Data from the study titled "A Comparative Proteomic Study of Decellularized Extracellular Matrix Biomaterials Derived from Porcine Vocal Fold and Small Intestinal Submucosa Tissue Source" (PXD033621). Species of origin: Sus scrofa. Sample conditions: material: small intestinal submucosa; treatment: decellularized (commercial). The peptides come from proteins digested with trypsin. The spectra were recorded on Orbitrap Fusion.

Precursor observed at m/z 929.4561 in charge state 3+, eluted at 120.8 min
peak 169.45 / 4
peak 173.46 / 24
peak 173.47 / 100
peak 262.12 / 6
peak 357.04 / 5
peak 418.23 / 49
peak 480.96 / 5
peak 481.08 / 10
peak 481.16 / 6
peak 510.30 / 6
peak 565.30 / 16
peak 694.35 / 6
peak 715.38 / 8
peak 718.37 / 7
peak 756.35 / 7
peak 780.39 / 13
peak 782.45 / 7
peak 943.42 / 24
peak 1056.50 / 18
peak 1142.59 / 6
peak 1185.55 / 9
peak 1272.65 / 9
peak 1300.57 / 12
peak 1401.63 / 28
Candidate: LLQELNATQFNITDEIM(+31.99)SQFPSSK
Probability correct: 0.40
Lower-ranked matches: something else (confidence 0.60)
Annotated peaks: 262.12: int. FN, 418.23: y4, 565.30: y5, 780.39: y7, 782.45: b7, 943.42: y8, 1056.50: y9, 1185.55: y10, 1272.65: b11, 1300.57: y11, 1401.63: y12